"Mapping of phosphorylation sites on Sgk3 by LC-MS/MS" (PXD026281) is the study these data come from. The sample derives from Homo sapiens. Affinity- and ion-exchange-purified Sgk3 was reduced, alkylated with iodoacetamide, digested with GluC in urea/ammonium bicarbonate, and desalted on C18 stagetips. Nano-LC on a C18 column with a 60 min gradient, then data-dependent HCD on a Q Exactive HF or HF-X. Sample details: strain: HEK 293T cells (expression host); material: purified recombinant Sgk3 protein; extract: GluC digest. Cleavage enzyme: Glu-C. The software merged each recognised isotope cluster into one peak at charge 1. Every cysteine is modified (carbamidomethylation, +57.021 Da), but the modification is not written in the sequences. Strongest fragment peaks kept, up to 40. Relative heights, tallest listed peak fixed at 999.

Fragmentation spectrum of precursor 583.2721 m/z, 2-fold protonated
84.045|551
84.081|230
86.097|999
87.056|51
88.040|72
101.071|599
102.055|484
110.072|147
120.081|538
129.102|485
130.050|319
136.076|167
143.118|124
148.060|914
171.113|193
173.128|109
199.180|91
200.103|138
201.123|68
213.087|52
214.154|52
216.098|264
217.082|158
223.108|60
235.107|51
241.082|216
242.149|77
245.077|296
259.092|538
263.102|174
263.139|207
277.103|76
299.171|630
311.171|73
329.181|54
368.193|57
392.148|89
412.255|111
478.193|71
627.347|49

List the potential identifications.
VAQLSQFDEE
Probability correct: 99%

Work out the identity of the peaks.
ion	m/z
y1 +E	148.060
y2 +E	277.103
b2 +VA	171.113
b3 +Q	299.171
b4 +L	412.255
b6 +SQ	627.347
y1-H2O	130.050
y2-H2O	259.092
a2	143.118
internal LS-CO	173.128
internal AQ	200.103
internal LS	201.123
internal QL-CO	214.154
internal SQ	216.098
internal DE-CO	217.082
internal FD-CO	235.107
internal QL	242.149
internal DE	245.077
internal FD	263.102
internal QLS-H2O	311.171
internal QLS	329.181
internal FDE	392.148
internal SQFD	478.193
imm. E-H2O	84.045
imm. L/I	86.097
imm. D	88.040
imm. Q	101.071
imm. E	102.055
imm. F	120.081

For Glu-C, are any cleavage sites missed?
Number missed: 1, directly after E9.

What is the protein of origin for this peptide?
Serine--tRNA ligase, cytoplasmic (SARS1, P49591), residues 237 to 246.